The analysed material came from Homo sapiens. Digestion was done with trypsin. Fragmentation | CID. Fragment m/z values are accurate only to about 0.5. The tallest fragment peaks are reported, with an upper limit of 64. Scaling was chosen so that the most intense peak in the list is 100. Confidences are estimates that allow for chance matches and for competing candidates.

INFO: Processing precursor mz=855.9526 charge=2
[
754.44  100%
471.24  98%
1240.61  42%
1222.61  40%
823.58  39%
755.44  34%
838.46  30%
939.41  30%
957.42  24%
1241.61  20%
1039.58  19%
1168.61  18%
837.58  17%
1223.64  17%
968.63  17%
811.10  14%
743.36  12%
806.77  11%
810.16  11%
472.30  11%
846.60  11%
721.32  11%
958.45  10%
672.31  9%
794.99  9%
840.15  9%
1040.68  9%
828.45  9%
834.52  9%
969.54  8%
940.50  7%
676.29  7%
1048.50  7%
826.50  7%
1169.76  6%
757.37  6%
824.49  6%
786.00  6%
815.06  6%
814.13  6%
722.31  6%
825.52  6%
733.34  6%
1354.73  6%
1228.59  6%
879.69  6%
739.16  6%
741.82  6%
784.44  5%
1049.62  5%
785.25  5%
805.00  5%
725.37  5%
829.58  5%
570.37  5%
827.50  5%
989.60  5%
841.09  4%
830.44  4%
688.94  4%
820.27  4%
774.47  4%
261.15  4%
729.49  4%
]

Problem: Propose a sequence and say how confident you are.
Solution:
  VEGAGEEALTPSVPINK (high, 99%)

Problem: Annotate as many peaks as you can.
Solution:
261.15: y2
471.24: y4
472.30: y4 13C
570.37: y5
672.31: b7
725.37: b8-H2O
741.82: y15(2+)
743.36: b8
754.44: y7
755.44: y7 13C
806.77: y16(2+)
828.45: a9
838.46: b9-H2O or y8-NH3
939.41: b10-H2O
940.50: b10-H2O 13C
957.42: b10
958.45: b10 13C
968.63: y9
969.54: y9 13C
1039.58: y10
1040.68: y10 13C
1168.61: y11
1169.76: y11 13C
1222.61: b13-H2O
1223.64: b13-H2O 13C
1240.61: b13
1241.61: b13 13C
1354.73: y13